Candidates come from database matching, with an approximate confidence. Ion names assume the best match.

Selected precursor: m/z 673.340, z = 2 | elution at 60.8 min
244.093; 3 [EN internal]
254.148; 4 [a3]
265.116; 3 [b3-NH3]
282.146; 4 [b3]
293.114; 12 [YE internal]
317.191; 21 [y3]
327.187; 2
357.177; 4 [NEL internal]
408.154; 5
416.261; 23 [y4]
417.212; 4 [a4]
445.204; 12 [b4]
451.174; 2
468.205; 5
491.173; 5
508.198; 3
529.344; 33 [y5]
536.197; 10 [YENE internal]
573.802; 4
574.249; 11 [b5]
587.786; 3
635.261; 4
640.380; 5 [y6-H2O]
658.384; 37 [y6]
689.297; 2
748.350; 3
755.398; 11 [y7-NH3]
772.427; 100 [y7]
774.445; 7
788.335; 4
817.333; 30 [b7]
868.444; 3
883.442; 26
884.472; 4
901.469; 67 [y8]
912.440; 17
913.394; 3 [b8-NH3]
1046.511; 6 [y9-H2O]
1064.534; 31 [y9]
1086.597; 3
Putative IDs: {"[-17.0265]-QAVYENELVAAR": "99%"}
Mods: cyclisation to pyroglutamate on the N-terminus | Elemental formula: C59H92N16O20 | Calculated mass: 1344.6674 Da | Matched intensity: 81% | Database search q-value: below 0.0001 | Protein match: Zona pellucida sperm-binding protein 4 (ZP4, Q9BH11) | Residues: 252-263 | Species: Bos taurus | Order not shown by the fragments: Q1-V3, A10-R12

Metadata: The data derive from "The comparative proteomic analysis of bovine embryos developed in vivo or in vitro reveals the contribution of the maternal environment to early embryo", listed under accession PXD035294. Material from Bos taurus was analysed. Digest: trypsin. The instrument was timsTOF.